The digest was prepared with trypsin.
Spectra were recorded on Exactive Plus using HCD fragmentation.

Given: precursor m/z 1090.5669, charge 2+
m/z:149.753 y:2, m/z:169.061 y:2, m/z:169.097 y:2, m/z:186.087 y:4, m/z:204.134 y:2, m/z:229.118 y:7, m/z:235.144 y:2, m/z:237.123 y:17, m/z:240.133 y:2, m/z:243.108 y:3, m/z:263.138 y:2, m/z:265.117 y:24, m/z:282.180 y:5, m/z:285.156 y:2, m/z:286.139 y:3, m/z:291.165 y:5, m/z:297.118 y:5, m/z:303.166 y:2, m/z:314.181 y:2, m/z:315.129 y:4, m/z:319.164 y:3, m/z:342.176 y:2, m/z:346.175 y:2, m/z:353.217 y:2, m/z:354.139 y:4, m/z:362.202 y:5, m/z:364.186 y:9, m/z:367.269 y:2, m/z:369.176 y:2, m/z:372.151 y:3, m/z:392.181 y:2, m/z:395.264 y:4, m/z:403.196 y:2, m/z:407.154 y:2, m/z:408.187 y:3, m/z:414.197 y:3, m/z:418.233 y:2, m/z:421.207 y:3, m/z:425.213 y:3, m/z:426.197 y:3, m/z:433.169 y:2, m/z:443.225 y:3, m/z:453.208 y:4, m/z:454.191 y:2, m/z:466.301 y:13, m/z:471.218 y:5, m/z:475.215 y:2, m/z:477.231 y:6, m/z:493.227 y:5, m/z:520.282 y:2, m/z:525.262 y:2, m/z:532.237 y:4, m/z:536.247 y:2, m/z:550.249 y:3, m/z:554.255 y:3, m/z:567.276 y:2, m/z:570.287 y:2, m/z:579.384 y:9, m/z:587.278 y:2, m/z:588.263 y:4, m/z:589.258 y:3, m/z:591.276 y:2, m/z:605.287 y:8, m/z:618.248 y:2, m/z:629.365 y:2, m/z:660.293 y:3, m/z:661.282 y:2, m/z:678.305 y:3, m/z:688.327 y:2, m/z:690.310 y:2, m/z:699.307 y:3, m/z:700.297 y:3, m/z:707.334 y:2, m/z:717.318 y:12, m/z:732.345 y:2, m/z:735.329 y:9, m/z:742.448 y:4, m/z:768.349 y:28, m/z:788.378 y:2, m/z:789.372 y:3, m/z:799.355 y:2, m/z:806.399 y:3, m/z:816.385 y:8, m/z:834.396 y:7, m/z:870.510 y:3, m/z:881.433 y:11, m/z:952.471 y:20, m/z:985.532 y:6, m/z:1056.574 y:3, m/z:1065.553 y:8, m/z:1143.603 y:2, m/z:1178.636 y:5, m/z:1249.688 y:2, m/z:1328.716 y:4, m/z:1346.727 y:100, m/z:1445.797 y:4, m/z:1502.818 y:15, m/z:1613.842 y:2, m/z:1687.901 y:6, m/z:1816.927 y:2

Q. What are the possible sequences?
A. TYVEGQGVPALIAIYQDASGK
P(correct): 99%

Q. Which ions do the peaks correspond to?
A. 169.097 [int PA], 186.087 [int GQ], 204.134 [y_2], 229.118 [int VE], 235.144 [int YV-CO], 237.123 [a_2], 243.108 [int GQG], 263.138 [int YV], 265.117 [b_2], 282.180 [int PAL], 285.156 [int QGV], 286.139 [int VEG], 291.165 [y_3], 297.118 [int EGQ-H2O], 315.129 [int EGQ], 342.176 [int GQGV], 346.175 [b_3-H2O], 362.202 [y_4], 364.186 [b_3], 372.151 [int EGQG], 392.181 [int YVE], 395.264 [int PALI], 407.154 [int YQD], 414.197 [int VEGQ], 466.301 [int PALIA], 475.215 [b_4-H2O], 477.231 [y_5], 493.227 [b_4], 532.237 [b_5-H2O], 550.249 [b_5], 579.384 [int PALIAI], 587.278 [y_6-H2O], 588.263 [y_6-NH3], 605.287 [y_6], 660.293 [b_6-H2O], 661.282 [b_6-NH3], 678.305 [b_6], 707.334 [a_7], 717.318 [b_7-H2O], 735.329 [b_7], 768.349 [y_7], 806.399 [a_8], 816.385 [b_8-H2O], 834.396 [b_8], 881.433 [y_8], 952.471 [y_9], 1065.553 [y_10], 1178.636 [y_11], 1328.716 [y_13-H2O], 1346.727 [y_13], 1445.797 [y_14], 1502.818 [y_15], 1613.842 [y_16-NH3], 1687.901 [y_17], 1816.927 [y_18]

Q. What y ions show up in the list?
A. y2, y3, y4, y5, y6, y7, y8, y9, y10, y11, y13, y14, y15, y17 and y18.

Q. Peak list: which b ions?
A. b2, b3, b4, b5, b6, b7 and b8.

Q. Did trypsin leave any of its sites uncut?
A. No site was missed.